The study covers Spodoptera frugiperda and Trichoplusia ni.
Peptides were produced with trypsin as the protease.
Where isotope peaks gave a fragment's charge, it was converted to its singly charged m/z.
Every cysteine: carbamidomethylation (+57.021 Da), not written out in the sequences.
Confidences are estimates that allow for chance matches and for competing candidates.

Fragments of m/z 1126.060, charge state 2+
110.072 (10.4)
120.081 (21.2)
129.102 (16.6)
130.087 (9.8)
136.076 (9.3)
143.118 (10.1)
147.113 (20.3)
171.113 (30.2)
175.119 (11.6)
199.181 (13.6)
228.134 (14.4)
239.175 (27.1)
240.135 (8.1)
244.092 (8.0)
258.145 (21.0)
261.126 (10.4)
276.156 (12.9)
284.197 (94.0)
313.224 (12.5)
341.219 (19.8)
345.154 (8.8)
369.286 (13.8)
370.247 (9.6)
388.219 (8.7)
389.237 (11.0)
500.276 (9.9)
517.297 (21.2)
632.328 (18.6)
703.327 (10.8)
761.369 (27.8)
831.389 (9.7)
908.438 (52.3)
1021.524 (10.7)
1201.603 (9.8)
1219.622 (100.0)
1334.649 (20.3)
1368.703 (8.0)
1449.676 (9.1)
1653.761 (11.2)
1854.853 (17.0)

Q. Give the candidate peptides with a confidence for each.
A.
1) IGIIGGSGFDDPTLFEN[+0.9840]QIEK 99%

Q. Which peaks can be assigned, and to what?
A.
  1219.622 y10
  284.197 b3
  908.438 y7
  171.113 b2
  761.369 y6
  517.297 y4
  120.081 immonium F
  258.145 y2-H2O
  1334.649 y11
  147.113 y1
  341.219 int GIIG
  632.328 y5
  1854.853 y17
  129.102 y1-H2O
  228.134 int IGG
  276.156 y2
  1653.761 y14
  389.237 y3
  703.327 int PTLFEN[+0.9840]
  1021.524 y8
  143.118 a2
  500.276 y4-NH3
  1201.603 y10-H2O
  130.087 y1-NH3
  1449.676 y12
  244.092 int N[+0.9840]Q